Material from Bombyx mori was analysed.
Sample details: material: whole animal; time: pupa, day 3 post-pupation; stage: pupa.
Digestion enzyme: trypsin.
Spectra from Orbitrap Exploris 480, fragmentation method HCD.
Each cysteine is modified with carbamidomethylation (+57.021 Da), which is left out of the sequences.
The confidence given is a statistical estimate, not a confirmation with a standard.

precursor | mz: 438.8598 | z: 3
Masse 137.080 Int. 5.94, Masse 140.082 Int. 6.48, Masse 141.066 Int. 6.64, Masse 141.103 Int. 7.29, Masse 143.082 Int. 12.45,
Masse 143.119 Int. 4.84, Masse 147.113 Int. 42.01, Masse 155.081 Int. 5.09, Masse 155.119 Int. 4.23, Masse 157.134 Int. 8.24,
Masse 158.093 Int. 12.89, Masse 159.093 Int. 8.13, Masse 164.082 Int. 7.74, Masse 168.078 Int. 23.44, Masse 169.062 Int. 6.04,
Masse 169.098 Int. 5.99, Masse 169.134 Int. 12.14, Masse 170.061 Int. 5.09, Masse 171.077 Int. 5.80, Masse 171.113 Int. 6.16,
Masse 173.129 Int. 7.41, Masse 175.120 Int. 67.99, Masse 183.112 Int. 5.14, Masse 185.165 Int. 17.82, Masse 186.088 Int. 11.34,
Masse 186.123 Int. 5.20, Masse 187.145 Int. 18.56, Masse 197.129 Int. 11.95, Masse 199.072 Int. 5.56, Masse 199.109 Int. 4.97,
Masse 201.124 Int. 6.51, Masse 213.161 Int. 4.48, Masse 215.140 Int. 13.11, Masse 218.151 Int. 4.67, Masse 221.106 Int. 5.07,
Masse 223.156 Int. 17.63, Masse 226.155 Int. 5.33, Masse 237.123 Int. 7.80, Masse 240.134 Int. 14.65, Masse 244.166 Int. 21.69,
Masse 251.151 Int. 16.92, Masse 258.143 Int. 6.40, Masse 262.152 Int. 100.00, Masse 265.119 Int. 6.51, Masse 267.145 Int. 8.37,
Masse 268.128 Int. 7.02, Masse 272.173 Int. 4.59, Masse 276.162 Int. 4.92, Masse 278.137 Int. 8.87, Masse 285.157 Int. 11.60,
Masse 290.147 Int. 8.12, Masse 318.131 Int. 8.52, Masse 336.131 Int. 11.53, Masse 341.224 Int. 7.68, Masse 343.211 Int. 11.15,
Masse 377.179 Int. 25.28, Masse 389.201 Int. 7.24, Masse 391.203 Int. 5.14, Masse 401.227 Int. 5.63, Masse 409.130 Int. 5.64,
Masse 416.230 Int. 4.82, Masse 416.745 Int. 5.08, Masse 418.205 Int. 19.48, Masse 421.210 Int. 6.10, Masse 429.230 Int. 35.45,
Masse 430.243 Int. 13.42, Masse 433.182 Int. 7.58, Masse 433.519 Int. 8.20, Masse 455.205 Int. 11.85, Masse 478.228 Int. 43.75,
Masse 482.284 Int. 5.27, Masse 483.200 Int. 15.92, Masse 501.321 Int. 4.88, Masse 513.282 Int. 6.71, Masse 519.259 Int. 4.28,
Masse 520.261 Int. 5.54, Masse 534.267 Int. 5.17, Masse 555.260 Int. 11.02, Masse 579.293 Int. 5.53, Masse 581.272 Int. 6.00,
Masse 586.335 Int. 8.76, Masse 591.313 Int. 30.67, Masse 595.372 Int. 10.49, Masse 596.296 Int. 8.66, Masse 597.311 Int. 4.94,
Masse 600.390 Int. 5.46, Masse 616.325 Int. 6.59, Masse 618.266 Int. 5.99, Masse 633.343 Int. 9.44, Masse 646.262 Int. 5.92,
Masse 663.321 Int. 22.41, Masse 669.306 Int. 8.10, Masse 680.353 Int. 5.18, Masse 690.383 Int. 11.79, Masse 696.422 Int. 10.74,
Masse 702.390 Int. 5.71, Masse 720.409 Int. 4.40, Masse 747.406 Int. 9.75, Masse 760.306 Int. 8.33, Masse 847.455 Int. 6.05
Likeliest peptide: [Delta:H(2)C(2)]-HGDFYNHQDR (0.80)
Neutral mass: 1313.558 Da
Annotation:
175.120  y1+
290.147  y2+
418.205  y3+
555.260  y4+
278.137  y4++
669.306  y5+
164.082  b1+
221.106  b2+
336.131  b3+
483.200  b4+
646.262  b5+
760.306  b6+
158.093  y1-NH3+
455.205  a4+
618.266  a5+
433.182  prec-NH3+++
433.519  prec-NH3+++ 13C